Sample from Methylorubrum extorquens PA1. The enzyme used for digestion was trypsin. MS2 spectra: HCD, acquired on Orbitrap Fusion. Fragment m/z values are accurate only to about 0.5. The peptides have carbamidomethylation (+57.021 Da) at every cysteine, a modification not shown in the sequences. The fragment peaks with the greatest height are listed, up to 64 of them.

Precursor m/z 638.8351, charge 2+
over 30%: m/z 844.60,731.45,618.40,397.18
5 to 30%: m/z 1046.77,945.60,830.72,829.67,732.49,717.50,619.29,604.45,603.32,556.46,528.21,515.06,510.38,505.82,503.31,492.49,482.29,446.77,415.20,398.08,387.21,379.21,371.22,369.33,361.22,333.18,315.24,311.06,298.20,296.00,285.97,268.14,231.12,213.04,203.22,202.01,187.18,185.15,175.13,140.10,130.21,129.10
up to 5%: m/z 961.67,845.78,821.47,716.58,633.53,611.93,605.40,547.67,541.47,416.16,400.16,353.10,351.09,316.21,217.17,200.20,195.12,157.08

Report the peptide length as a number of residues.
It has 12 residues.

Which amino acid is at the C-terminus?
Lysine, K.

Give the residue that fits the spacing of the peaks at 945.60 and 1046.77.
Between the peaks lies a gap of 101.17, matching threonine (T), for which the residue mass is 101.05.

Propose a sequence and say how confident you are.
ETTTIIDGLGEK 0.99

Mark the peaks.
731.45: y7, 618.40: y6, 844.60: y8, 732.49: y7 M+1, 503.31: y5, 415.20: b4-H2O, 213.04: b2-H2O, 333.18: y3, 945.60: y9, 1046.77: y10, 315.24: y3-H2O, 231.12: b2, 619.29: y6 M+1, 130.21: y1-NH3, 129.10: y1-H2O, 416.16: b4-H2O M+1, 845.78: y8 M+1

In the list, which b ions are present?
b2.

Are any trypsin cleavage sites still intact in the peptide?
Zero missed sites.

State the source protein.
Chaperonin GroEL (groEL, A0A1S1NYT7), residues 328 to 339 (not unique: other genes encoding it, 2).